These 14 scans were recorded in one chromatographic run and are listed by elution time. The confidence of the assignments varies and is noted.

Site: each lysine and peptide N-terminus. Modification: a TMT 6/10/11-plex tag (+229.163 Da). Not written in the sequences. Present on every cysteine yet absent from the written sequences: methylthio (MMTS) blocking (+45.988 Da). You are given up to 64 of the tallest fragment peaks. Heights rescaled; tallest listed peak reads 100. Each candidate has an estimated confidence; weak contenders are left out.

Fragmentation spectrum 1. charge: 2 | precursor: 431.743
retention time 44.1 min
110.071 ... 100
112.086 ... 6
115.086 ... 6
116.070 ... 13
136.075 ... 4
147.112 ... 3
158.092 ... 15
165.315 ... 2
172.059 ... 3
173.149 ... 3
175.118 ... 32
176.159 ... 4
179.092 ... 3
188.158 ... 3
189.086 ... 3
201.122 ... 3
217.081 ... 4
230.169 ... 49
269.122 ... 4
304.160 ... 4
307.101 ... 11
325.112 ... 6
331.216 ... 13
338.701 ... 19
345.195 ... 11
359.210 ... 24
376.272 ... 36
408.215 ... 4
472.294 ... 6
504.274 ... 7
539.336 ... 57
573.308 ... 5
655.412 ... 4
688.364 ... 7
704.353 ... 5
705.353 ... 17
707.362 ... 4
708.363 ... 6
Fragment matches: -
Possible sequences: no confident match
Neutral mass: 861.471 Da

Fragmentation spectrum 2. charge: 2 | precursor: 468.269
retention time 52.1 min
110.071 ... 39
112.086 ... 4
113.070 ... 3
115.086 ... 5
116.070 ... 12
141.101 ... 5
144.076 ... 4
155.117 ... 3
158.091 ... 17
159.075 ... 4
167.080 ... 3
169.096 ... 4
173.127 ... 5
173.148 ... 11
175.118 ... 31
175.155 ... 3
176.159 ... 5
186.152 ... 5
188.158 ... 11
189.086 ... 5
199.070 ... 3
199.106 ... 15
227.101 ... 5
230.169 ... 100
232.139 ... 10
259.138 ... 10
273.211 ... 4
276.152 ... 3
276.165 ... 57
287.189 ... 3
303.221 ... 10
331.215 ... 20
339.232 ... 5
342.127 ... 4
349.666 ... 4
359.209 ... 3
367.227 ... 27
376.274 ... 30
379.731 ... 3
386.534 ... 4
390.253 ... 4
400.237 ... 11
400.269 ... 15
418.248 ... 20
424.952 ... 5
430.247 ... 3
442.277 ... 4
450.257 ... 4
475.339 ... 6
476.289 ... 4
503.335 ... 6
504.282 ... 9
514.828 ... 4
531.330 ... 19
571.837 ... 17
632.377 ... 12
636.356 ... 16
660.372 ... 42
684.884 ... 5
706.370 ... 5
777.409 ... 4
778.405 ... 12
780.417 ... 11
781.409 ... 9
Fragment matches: -
Possible sequences: no reliable match
Neutral mass: 934.523 Da

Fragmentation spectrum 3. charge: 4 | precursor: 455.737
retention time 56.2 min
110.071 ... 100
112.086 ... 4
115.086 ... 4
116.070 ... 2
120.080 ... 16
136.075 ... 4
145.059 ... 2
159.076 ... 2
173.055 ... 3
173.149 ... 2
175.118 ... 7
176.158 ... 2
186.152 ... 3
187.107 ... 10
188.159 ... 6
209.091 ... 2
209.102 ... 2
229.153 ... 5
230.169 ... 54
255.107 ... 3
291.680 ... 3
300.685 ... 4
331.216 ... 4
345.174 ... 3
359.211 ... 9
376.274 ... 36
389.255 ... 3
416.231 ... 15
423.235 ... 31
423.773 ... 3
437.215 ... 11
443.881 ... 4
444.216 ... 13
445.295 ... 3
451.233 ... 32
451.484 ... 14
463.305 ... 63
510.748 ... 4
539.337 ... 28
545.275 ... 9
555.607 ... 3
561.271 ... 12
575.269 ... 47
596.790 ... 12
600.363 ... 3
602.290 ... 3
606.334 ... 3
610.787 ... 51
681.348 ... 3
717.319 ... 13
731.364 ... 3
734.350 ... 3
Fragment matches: -
Possible sequences: no peptide assigned
Neutral mass: 1818.919 Da

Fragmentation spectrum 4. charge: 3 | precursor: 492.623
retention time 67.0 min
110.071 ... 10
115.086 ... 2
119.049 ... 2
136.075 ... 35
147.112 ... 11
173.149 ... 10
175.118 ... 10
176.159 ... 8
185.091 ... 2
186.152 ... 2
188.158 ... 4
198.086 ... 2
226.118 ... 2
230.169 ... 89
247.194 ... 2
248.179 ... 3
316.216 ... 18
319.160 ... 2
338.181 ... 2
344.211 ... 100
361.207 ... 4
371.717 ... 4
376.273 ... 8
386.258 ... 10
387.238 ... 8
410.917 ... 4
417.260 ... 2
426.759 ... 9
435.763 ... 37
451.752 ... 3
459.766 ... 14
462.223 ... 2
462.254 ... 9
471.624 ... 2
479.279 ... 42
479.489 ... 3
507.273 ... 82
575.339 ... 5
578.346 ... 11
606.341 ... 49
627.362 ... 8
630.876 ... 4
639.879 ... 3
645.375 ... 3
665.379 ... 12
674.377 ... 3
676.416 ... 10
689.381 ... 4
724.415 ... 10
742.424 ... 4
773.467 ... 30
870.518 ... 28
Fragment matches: -
Possible sequences: unidentified
Neutral mass: 1474.847 Da

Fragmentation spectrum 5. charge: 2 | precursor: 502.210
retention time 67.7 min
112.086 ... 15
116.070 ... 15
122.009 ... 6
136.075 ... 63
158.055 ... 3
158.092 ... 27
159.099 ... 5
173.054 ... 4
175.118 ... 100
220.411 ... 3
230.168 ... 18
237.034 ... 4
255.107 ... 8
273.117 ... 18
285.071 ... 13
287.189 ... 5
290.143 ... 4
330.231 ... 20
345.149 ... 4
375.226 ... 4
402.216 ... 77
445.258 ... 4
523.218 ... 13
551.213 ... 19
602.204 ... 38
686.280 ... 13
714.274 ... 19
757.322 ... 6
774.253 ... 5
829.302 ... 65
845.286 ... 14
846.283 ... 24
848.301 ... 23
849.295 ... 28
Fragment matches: -
Possible sequences: none found
Neutral mass: 1002.405 Da

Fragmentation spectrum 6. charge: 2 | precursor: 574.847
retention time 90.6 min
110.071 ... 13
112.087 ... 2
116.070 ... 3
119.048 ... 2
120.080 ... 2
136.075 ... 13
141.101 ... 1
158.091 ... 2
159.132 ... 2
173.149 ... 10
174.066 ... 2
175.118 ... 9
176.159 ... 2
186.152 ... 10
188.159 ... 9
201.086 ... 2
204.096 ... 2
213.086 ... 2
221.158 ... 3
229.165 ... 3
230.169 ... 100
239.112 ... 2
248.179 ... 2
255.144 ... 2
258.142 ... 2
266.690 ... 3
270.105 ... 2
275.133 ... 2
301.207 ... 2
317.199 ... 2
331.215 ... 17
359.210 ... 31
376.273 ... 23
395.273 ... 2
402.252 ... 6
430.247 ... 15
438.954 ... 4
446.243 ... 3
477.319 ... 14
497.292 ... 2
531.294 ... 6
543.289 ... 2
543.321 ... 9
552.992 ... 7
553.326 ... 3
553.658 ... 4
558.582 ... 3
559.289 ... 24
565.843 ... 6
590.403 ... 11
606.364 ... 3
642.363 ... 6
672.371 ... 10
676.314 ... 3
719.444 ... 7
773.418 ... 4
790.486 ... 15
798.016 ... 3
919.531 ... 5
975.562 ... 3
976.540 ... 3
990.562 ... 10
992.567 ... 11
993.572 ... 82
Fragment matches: -
Possible sequences: unknown
Neutral mass: 1147.679 Da

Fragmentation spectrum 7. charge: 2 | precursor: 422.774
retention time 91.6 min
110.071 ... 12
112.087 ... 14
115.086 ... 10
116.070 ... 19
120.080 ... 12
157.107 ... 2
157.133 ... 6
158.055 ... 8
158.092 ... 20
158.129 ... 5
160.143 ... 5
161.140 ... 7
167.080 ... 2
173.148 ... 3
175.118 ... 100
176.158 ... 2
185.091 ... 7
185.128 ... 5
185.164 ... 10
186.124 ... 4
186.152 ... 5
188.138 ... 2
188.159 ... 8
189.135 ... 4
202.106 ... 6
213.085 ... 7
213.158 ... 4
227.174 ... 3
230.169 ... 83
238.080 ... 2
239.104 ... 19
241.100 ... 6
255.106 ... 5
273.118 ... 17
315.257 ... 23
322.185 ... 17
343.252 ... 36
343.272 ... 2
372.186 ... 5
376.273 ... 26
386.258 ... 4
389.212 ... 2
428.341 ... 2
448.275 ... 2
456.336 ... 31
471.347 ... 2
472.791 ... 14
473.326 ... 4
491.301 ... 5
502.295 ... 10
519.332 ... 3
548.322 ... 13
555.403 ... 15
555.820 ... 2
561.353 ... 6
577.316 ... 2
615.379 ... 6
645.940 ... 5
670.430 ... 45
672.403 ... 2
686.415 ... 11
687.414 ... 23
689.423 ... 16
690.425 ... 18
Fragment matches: -
Possible sequences: not identified
Neutral mass: 843.533 Da

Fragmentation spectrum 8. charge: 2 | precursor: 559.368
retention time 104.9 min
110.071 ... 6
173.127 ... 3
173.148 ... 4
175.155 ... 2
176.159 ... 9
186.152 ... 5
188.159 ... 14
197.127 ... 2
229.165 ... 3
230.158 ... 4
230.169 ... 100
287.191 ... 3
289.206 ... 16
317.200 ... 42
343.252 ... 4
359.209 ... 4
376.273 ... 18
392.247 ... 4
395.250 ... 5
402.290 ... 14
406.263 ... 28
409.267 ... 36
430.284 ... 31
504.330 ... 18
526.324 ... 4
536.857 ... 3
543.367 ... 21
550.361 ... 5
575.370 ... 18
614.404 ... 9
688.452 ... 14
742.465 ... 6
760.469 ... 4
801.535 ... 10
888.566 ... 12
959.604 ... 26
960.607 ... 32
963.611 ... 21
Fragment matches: -
Possible sequences: no peptide assigned
Neutral mass: 1116.721 Da

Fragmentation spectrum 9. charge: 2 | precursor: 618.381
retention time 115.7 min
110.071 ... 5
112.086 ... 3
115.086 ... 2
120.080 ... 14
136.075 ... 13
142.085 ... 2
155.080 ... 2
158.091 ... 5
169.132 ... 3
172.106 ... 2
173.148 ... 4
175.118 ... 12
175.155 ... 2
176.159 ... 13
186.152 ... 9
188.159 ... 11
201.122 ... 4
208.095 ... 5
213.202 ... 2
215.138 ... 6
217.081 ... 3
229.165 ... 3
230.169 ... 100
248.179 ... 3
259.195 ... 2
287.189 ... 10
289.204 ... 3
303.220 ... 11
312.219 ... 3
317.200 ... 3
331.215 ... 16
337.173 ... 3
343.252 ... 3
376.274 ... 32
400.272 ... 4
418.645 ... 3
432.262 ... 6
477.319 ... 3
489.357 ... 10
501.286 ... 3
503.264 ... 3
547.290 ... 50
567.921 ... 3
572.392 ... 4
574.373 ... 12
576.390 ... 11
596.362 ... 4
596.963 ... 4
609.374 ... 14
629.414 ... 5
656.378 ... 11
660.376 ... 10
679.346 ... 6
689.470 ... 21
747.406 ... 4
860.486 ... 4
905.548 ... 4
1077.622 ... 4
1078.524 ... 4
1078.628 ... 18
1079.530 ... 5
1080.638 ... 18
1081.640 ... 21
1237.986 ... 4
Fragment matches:
ion	m/z
y1	376.274
y2	489.357
y3	576.390
y4	689.470
y6	905.548
b1	331.215
b2	432.262
b3	547.290
b4	660.376
b5	747.406
b6	860.486
a1	303.220
precursor-H2O²⁺	609.374
tag ion	230.169
Possible sequences:
1. TTDLSLK - 0.75
Neutral mass: 1234.747 Da

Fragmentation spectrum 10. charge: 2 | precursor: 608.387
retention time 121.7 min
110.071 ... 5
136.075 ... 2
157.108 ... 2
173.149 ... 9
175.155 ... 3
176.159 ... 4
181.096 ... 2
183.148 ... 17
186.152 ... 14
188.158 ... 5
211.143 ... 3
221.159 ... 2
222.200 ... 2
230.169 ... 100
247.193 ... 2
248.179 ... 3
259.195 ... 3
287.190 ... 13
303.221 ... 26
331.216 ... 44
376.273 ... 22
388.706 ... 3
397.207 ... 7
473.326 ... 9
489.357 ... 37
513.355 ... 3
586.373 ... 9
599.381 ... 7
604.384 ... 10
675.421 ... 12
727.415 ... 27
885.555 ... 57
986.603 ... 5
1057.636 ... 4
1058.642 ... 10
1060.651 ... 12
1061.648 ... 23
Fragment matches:
ion	m/z
y1	376.273
y2	489.357
y3	604.384
y4	675.421
y6	885.555
b1	331.216
b5	727.415
y3-H2O	586.373
a1	303.221
a3	513.355
precursor-H2O²⁺	599.381
internal-PI-CO	183.148
internal-PI	211.143
internal-PIAD	397.207
tag ion	230.169
Possible sequences:
1. TPIADLK - 0.80
Neutral mass: 1214.759 Da

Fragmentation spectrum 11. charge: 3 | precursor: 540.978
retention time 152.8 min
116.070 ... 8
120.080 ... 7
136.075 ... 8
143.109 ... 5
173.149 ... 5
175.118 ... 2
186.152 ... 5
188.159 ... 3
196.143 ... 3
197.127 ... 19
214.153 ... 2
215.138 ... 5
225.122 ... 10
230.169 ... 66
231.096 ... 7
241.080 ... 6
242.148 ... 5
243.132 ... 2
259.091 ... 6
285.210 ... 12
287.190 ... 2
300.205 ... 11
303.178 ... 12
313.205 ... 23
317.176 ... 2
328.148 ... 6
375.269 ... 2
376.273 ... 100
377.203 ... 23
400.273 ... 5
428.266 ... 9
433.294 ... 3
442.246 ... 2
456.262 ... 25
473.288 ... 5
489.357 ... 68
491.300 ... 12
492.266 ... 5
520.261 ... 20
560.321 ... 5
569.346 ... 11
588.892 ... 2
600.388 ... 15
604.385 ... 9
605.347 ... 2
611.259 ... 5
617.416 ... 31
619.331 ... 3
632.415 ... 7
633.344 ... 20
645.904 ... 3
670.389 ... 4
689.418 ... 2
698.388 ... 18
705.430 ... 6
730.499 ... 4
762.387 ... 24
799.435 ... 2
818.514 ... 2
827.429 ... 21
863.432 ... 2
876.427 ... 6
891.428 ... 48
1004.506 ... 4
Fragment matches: -
Possible sequences: unidentified
Neutral mass: 1619.912 Da

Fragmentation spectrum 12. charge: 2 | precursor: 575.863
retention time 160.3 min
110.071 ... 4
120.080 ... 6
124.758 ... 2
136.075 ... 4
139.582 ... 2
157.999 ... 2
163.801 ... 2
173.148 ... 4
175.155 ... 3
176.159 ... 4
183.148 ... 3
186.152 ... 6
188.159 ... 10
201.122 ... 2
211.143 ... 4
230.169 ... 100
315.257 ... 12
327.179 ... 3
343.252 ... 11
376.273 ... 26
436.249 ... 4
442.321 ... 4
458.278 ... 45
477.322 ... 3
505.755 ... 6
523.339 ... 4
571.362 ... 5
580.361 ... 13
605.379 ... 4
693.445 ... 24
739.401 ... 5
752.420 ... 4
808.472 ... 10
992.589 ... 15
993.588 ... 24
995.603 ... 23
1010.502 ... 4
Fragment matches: -
Possible sequences: unassigned
Neutral mass: 1149.711 Da

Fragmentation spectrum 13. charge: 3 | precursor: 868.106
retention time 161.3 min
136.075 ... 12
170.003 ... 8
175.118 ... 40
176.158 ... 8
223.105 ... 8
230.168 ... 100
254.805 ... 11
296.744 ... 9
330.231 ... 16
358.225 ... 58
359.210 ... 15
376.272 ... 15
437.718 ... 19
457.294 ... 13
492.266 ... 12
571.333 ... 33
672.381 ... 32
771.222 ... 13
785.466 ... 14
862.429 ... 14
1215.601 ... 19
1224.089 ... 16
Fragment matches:
ion	m/z
y1	175.118
y7²⁺	437.718
b1	358.225
b2	457.294
b3	571.333
b4	672.381
b5	785.466
a1	330.231
precursor-NH3³⁺	862.429
tag ion	230.168
Possible sequences:
1. QVNTISEAIVAEEDEEGRLDR - 0.90
Cleavages seen: 7 of 20
Neutral mass: 2601.296 Da
Residues whose order the peaks leave open: S6-D14, E15-D20

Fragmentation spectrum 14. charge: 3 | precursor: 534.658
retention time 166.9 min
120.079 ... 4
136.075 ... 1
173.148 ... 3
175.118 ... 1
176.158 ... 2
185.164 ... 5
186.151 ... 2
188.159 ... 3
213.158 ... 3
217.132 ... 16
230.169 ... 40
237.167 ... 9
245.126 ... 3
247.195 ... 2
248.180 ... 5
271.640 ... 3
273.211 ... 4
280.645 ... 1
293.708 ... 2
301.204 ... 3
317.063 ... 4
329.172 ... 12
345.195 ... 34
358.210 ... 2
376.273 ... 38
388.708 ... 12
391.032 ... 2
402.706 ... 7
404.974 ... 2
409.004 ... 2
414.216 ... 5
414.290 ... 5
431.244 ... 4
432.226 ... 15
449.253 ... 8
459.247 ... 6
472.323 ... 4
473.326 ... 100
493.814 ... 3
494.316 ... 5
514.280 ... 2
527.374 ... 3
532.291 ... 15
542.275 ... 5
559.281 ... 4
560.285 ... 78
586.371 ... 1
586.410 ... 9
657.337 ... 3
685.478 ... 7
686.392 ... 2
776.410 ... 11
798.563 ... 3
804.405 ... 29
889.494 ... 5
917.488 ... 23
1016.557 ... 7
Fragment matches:
ion	m/z
y1	376.273
y2	473.326
y2²⁺	237.167
y3	586.410
y3²⁺	293.708
y4	685.478
b7	917.488
b8	1016.557
a7	889.494
tag ion	230.169
Possible sequences:
1. TTVNNGTVLPK - 0.25
Neutral mass: 1600.952 Da

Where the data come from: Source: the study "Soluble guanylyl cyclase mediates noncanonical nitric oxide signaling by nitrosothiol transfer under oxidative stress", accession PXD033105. Species listed for the study: Mus musculus and Rattus norvegicus. The study asks how soluble guanylyl cyclase (GC1) alpha subunit transfers nitrosothiols to other proteins (transnitrosation) under oxidative stress, including to oxidized thioredoxin 1 and RhoA. Cysteine S-nitrosation targets were identified by TMT-labelled quantitative proteomics with biotin-switch enrichment of modified peptides. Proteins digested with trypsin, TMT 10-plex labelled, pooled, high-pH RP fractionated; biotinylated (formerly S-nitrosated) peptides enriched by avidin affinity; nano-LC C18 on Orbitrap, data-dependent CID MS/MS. Peptides were produced with trypsin as the protease. Spectrometer: Q Exactive HF.